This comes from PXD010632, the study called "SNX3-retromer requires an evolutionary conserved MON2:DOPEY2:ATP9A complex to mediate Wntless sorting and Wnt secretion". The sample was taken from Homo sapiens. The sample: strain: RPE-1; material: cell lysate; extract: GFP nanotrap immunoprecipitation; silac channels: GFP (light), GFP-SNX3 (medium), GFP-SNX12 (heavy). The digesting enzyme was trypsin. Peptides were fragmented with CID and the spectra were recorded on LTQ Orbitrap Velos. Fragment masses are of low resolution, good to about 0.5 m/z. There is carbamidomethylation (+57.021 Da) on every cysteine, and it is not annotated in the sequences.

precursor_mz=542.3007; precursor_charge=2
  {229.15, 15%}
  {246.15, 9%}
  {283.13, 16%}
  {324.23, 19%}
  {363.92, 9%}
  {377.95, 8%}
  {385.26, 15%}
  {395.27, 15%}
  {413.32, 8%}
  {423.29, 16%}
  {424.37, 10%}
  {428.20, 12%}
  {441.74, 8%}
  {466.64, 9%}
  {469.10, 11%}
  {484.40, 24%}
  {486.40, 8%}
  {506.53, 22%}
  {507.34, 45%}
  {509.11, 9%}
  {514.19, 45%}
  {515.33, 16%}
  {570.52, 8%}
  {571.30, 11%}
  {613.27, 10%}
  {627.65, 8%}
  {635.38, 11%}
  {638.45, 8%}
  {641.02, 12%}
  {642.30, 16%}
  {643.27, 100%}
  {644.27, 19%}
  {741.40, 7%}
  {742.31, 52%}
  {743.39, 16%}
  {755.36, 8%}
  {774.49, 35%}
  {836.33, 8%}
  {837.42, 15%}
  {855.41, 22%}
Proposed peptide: EVIVEESIR[Label:13C(6)15N(4)]
Estimated confidence: very strong
Theoretical neutral mass: 1082.5847 Da; Source protein: Microtubule-actin cross-linking factor 1, isoforms 1/2/3/4/5 (MACF1, Q9UPN3); Residues: 2984-2992; Species: Homo sapiens
Assigned peaks: y(3) (385.26), y(4) (514.19), y(5) (643.27), y(6) (742.31), y(7) (855.41), y(7)++ (428.20), b(2) (229.15), y(7)-H2O (837.42), b(3)-H2O (324.23), b(4)-H2O (423.29), a(4) (413.32), y(4) iso1 (515.33), y(5) iso1 (644.27), y(6) iso1 (743.39)